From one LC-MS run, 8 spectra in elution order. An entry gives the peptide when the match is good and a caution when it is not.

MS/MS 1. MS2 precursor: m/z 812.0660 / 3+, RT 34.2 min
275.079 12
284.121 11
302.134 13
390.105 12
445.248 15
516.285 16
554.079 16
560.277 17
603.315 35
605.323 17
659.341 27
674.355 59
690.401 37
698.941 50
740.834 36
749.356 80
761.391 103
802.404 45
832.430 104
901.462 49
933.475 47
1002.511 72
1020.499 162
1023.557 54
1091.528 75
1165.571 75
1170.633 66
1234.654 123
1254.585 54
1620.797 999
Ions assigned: {"284.121": "b3-H2O", "302.134": "b3", "445.248": "y5", "516.285": "y6", "603.315": "y7", "674.355": "y8", "761.391": "y9", "832.430": "y10", "933.475": "y11", "1002.511": "y12-H2O", "1020.499": "y12", "1091.528": "y13", "1254.585": "b15-H2O"}
Call: VSDAPAAATSAASTAAASTASASAAAAGR
P(correct): 0.90
Alternatives: none
Calculated monoisotopic mass: 2433.1732 Da; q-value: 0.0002; Source protein: Ubiquitin-like modifier-activating enzyme 5 (CHLRE_13g582350v5, A0A2K3D0H6); Order not fixed by the main ion series: V1-D3, A4-A16, A25-R29

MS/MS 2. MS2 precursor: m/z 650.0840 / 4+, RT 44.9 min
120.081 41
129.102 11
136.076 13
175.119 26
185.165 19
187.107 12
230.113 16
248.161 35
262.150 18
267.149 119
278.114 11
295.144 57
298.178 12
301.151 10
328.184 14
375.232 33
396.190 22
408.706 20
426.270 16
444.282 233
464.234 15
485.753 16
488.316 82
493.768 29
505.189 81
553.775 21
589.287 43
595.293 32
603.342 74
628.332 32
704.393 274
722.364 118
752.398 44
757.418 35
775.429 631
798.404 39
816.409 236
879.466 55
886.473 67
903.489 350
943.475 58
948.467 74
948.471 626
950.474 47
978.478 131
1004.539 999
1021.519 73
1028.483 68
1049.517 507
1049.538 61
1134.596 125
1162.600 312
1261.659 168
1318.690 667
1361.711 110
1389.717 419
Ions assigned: {"129.102": "y1-H2O", "136.076": "immonium Y", "185.165": "a2", "248.161": "y2", "298.178": "PVT internal", "426.270": "y4-H2O", "444.282": "y4", "505.189": "PEYD internal", "948.467": "y8", "978.478": "b9", "1021.519": "a10", "1049.517": "b10", "1162.600": "b11", "1261.659": "b12", "1318.690": "b13", "1389.717": "b14"}
Call: LVAYHEAGHALVGALM[Oxidation]PEYDPVTK
P(correct): 0.90
Alternatives: none
Calculated monoisotopic mass: 2596.2996 Da; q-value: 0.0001; Source protein: AAA+ ATPase domain-containing protein (CHLRE_12g485800v5, A8IL08); Order not fixed by the main ion series: L1-H9, L15-M16, P17-D20, P21-V22, T23-K24
Probable co-eluting peptide: FFTQATDIISR/2 at m/z 649.84, with y1 175.119, y2 262.150, b2 295.144, y3 375.232, b3 396.190, y4 488.316, y5 603.342, y6 704.393, y7 775.429, y8 903.489, y9 1004.539

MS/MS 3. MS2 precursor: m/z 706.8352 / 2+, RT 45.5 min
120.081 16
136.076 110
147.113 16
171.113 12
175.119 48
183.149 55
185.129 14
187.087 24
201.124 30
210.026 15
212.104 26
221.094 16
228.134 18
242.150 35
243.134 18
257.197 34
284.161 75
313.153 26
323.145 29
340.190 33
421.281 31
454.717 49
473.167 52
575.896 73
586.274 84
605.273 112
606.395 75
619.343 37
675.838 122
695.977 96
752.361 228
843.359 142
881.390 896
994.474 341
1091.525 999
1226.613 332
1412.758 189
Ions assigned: {"120.081": "immonium F", "136.076": "immonium Y", "175.119": "y1", "243.134": "IE internal", "605.273": "y5", "881.390": "y7", "994.474": "y8", "1091.525": "y9"}
Call: ASYPIEFMNNAR
P(correct): 0.99
Alternatives: none
Calculated monoisotopic mass: 1411.6554 Da; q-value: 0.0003; Source protein: phosphoenolpyruvate carboxykinase (ATP) (CHLRE_02g141400v5, A8J0N7); Order not fixed by the main ion series: A1-Y3, E6-F7, M8-A11

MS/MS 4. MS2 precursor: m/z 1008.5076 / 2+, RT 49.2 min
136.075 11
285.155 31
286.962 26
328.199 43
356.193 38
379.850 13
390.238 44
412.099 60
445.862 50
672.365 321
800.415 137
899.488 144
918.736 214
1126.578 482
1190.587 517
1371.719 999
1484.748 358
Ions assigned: {"285.155": "b4", "328.199": "a5", "356.193": "b5", "390.238": "y4", "672.365": "y7", "800.415": "y8", "899.488": "y9", "1126.578": "y12-CH4SO", "1190.587": "y12"}
Call: GVGAALDELGSM[Oxidation]VQGPQGSVK
P(correct): 0.90
Alternatives: none
Calculated monoisotopic mass: 2014.9994 Da; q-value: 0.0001; Source protein: Mitochondrial NADH:ubiquinone oxidoreductase 32 kDa subunit (Gclp1, Q6S7R7); Order not fixed by the main ion series: G1-A4, L6-L9, G10-M12, G15-Q17, G18-K21

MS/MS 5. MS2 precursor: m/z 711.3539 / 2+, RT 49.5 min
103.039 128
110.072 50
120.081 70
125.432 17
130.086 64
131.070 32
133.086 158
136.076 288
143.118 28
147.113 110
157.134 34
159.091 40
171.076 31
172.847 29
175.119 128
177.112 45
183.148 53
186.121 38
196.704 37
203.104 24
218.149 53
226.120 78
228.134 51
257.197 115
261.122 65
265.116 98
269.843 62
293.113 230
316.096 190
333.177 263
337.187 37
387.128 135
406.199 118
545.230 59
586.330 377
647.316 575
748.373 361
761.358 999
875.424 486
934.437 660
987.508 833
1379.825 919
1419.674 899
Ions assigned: {"130.086": "y1-NH3", "136.076": "immonium Y", "147.113": "y1", "159.091": "immonium W", "218.149": "y2", "333.177": "y3", "406.199": "YEL internal", "647.316": "y6", "761.358": "y7"}
Call: AAYELINAGWDAK
P(correct): 0.98
Alternatives: none
Calculated monoisotopic mass: 1420.6987 Da; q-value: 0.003; Source protein: Uncharacterized protein (CHLRE_04g217910v5, A8JEQ7); Order not fixed by the main ion series: A1-I6, A8-W10

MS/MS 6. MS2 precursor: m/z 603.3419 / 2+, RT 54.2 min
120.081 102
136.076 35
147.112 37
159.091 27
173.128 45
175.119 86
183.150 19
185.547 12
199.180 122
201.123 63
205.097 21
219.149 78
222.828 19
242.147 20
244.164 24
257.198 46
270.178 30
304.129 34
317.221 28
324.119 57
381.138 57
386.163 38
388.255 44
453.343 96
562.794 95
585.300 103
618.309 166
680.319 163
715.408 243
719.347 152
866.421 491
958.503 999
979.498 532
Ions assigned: {"120.081": "immonium F", "147.112": "y1", "199.180": "a2", "242.147": "AAV internal", "317.221": "y3", "388.255": "y4", "719.347": "y7", "866.421": "y8", "979.498": "y9"}
Call: LLLFDSEAAVK
P(correct): 0.99
Alternatives: none
Calculated monoisotopic mass: 1204.6703 Da; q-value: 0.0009; Source protein: PCI domain-containing protein (CHLRE_17g708300v5, A0A2K3CPH2); Order not fixed by the main ion series: D5-E7, A9-V10

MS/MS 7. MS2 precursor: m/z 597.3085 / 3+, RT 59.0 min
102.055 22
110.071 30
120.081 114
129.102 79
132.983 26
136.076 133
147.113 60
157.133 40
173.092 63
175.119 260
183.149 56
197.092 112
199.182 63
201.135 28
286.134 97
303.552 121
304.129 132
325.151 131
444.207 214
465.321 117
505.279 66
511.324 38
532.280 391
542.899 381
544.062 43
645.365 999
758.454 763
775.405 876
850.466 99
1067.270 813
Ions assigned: {"173.092": "b2", "175.119": "y1", "532.280": "y4", "645.365": "y5", "758.454": "y6"}
Call: TASPTSAVDAMLLQQTR
P(correct): 0.90
Alternatives: none
Calculated monoisotopic mass: 1788.9040 Da; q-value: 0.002; Source protein: Uncharacterized protein (CHLRE_16g696000v5, A0A2K3CS95); Order not fixed by the main ion series: T1-A2, S3-M11, Q14-T16

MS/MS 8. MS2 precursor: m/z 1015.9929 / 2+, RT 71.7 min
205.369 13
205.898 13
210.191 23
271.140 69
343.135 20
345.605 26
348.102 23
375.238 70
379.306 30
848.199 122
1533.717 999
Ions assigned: {"271.140": "b3", "375.238": "y3", "1533.717": "y14"}
Call: GNVINPDDVVDQFGADSLR
P(correct): 0.60
Alternatives: none

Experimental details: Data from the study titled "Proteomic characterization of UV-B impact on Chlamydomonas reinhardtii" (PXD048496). Sample from Chlamydomonas reinhardtii. Sample conditions: material: cells, membrane-enriched pellet; treatment: UV-B; time: 16 h; medium: High Salt Medium. Proteins were proteolysed with trypsin. Data were collected on Q Exactive HF.